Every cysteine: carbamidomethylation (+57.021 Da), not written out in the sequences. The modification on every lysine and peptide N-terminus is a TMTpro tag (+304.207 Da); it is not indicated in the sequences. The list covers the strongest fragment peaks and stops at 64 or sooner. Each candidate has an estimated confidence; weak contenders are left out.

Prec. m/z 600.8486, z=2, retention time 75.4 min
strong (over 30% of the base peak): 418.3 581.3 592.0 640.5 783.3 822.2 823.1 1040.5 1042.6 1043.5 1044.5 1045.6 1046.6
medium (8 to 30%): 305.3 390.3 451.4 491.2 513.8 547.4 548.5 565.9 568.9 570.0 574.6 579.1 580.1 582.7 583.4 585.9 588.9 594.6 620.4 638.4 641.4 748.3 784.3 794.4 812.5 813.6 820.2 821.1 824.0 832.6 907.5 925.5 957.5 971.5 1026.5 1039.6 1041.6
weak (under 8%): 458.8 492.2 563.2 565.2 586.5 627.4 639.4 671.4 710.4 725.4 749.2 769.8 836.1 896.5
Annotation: 592.0 p-H2O²⁺; 783.3 y7; 418.3 b1; 581.3 b2; 1026.5 b7; 620.4 y6 or b3-H2O; 812.5 b5; 925.5 b6; 784.3 y7 M+1; 390.3 a1; 794.4 b5-H2O; 907.5 b6-H2O; 638.4 b3; 725.4 b4
What it could be:
1. LYGSSLTR (confident, 99%)
Calculated monoisotopic mass: 1199.6835 Da
Mass error: -0.7 ppm
Matched intensity: 23%
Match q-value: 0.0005
Source protein: Terminal uridylyltransferase 4 (TUT4, Q5TAX3)
Species: Homo sapiens
Measured neutral mass: 1199.683 Da
Order taken from the database: none

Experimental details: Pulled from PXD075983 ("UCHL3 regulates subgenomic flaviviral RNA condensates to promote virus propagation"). The specimen is from Homo sapiens. Peptides were produced with trypsin as the protease. Instrument used: Q Exactive HF. Fragmentation used: CID. The fragment scans are low resolution (about ±0.5 m/z).